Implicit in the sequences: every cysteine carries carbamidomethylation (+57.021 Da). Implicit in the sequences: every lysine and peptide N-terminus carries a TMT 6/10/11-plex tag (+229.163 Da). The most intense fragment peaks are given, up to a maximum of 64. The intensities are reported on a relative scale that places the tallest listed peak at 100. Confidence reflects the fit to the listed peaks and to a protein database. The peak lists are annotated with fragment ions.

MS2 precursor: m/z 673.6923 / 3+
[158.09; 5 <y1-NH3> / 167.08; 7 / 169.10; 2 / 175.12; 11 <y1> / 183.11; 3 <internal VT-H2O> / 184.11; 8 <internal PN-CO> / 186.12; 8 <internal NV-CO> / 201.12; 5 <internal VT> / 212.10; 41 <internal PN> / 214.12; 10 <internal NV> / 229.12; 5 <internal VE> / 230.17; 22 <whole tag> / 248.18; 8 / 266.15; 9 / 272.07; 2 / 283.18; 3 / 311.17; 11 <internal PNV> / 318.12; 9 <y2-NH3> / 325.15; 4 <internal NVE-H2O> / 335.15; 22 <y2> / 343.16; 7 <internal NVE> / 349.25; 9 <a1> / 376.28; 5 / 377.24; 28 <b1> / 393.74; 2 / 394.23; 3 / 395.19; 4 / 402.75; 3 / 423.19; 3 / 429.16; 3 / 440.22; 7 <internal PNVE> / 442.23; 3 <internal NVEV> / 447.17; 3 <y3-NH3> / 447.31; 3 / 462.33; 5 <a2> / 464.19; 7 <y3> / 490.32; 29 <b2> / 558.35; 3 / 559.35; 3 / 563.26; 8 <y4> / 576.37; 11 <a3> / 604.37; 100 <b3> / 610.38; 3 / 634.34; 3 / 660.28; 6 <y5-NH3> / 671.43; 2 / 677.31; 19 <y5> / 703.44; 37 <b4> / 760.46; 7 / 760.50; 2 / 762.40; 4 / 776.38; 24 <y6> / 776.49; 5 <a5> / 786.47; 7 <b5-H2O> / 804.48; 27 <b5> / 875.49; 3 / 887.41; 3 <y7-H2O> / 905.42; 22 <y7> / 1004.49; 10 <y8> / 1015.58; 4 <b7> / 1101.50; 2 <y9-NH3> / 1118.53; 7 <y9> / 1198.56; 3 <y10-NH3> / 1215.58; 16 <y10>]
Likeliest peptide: FLNVTPNVEVNVECR (99%)
Modifications: only the fixed ones | Chemical formula: C85[13C]4H144N23[15N]O27S | Precursor mass error: +4.6 ppm | Bonds covered: 14 of 14 | Protein: Sodium/potassium-transporting ATPase subunit beta-2 (Atp1b2, P14231)

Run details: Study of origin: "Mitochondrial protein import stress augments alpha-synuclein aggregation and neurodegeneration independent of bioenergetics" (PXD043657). Source organism: Mus musculus. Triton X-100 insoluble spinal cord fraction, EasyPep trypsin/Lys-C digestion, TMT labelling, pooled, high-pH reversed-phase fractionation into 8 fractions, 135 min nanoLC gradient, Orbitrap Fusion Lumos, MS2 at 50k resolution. Conditions of this sample: material: spinal cord, Triton X-100 insoluble fraction; extract: 0.5% Triton X-100 insoluble fraction. The proteins had been digested by trypsin. Measured on Orbitrap Fusion Lumos.